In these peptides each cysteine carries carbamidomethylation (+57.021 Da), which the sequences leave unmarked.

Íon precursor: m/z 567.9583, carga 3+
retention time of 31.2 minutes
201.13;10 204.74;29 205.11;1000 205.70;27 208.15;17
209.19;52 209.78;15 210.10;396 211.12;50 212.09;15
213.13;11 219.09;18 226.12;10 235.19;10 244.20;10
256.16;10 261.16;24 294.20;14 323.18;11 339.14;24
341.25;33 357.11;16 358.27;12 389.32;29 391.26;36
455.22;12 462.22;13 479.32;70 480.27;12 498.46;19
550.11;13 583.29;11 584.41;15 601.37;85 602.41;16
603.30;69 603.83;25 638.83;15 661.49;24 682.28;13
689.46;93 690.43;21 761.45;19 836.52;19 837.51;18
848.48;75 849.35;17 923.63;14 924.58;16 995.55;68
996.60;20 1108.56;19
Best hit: QPISAPLFSCPDKNK
Assignment confidence: 99%
Other candidates: n/a
Share of listed intensity explained: 25%; Source protein: Glucocorticoid-induced transcript 1 protein (GLCCI1, Q86VQ1); Protein positions: 436-450; Species: Homo sapiens; Order not fixed by the main ion series: Q1-I3, S4-A5, S9-C10, P11-D12, N14-K15
Ion assignments:
201.13;10[none] 204.74;29[none] 205.11;1000[none] 205.70;27[none] 208.15;17[none]
209.19;52[b2-NH3] 209.78;15[none] 210.10;396[none] 211.12;50[none] 212.09;15[none]
213.13;11[none] 219.09;18[none] 226.12;10[none] 235.19;10[none] 244.20;10[none]
256.16;10[none] 261.16;24[y2] 294.20;14[none] 323.18;11[none] 339.14;24[b3]
341.25;33[none] 357.11;16[none] 358.27;12[none] 389.32;29[y3] 391.26;36[none]
455.22;12[none] 462.22;13[none] 479.32;70[b5-H2O] 480.27;12[b5-H2O isotope] 498.46;19[none]
550.11;13[none] 583.29;11[none] 584.41;15[none] 601.37;85[y5] 602.41;16[y5 isotope]
603.30;69[y10++] 603.83;25[none] 638.83;15[none] 661.49;24[none] 682.28;13[none]
689.46;93[b7-H2O] 690.43;21[none] 761.45;19[none] 836.52;19[none] 837.51;18[none]
848.48;75[y7] 849.35;17[y7 isotope] 923.63;14[none] 924.58;16[none] 995.55;68[y8]
996.60;20[y8 isotope] 1108.56;19[y9]

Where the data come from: Taxonomy: Homo sapiens. Sample details: method: Orbitrap Fusion Lumos, label-free. The sample was digested using trypsin. The technique used to fragment the peptides was HCD. Fragment m/z values are accurate only to about 0.5.